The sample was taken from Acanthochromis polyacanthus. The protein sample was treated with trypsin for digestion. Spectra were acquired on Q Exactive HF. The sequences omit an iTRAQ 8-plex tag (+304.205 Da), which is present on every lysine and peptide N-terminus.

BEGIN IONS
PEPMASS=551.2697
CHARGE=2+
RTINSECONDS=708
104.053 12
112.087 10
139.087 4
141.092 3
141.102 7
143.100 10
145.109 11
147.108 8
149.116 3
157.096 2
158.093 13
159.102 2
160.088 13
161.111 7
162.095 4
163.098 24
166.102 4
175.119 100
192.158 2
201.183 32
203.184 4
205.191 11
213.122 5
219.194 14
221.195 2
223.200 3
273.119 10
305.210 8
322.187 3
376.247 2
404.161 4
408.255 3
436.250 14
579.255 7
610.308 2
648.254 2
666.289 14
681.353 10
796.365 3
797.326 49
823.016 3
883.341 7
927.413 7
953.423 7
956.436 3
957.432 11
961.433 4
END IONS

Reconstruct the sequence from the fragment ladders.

At charge 2+, a precursor m/z of 551.2697 gives a neutral mass of 1100.525 Da.

From the C-terminus, the y series, with water plus one proton (19.018) as its origin:
y1 175.119: +156.101 = R
y? 579.255: +404.136 = an unresolved gap
y? 666.289: +87.034 = S
Subtract the last y ion from the whole peptide (MH+): 435.24 = M with the terminal +304.21

From a start of one proton (1.007), the b ions read from the N-terminal end:
b1 436.250: +435.243 = M with the terminal +304.21
b3 610.308: +174.058 = a gap (could be A + C, or S + S, in either order)
b4 681.353: +71.045 = A
b6 927.413: +246.060 = a gap (could be D + M, in either order)
Remainder from the last b ion to MH+ minus water: 156.11 = R

b 610.308 plus y 579.255 differs from the neutral mass plus two protons by 87.02 = S

Sequence with mass gaps: MSSA[246.060 Da]R.

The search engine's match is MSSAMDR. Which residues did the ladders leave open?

MD weighs 246.067, for the gap of 246.060.
Its calculated mass is 1100.526 Da, and the precursor gives 1100.525.

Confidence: 0.95
Annotated peaks:
175.119: y1
666.289: y6
436.250: b1
158.093: y1-NH3
104.053: immonium M
681.353: b4
273.119: y2-NH3
112.087: immonium R-NH3
305.210: cleaved tag
579.255: y5
927.413: b6
404.161: y3-NH3
408.255: a1
610.308: b3